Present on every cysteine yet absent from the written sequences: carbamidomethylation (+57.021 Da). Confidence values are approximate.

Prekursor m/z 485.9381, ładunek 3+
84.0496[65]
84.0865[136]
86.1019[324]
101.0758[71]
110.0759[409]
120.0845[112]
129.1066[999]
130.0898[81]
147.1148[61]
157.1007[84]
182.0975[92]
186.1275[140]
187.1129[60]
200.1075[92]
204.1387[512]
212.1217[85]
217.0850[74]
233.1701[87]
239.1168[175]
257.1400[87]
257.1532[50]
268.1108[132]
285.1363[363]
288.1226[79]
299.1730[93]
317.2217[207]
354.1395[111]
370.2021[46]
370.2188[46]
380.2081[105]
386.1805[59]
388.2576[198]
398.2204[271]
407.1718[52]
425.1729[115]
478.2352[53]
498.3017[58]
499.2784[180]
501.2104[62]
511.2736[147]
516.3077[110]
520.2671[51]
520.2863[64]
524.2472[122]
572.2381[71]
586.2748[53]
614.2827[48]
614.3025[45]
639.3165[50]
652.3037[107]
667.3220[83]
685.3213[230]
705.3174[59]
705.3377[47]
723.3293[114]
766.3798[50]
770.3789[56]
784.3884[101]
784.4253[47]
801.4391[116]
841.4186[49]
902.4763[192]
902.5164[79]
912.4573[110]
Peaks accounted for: y1 +K (147.1148), y2 +G (204.1387), y3 +I (317.2217), y4 +A (388.2576), y5 +Q (516.3077), y8 +DAV (801.4391), y9 +T (902.4763), y10++ +H (520.2863), b2 +GV (157.1007), b7 (770.3789), b8 +A (841.4186), y1-NH3 (130.0898), y2-H2O (186.1275), y2-NH3 (187.1129), y5-NH3 (499.2784), y8-NH3 (784.4253), y10-H2O++ (511.2736), a2 (129.1066), internal TDA (288.1226), internal AVQ (299.1730), internal HTD (354.1395), internal FHT (386.1805), internal LFH (398.2204), internal FHTD (501.2104)
Potential peptides:
#1 GVLFHTDAVQAIGK (high)
Modifications: none; Chemical formula: C66H106N18O19; Calculated mass: 1454.7882 Da; Source protein: Cysteine desulfurase IscS (iscS, O25008); Residues: 174-187; Observed mass: 1454.792 Da; Order taken from the database: G1-V2, L3-F4

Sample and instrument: The sample: organism: Helicobacter pylori. Digestion: trypsin.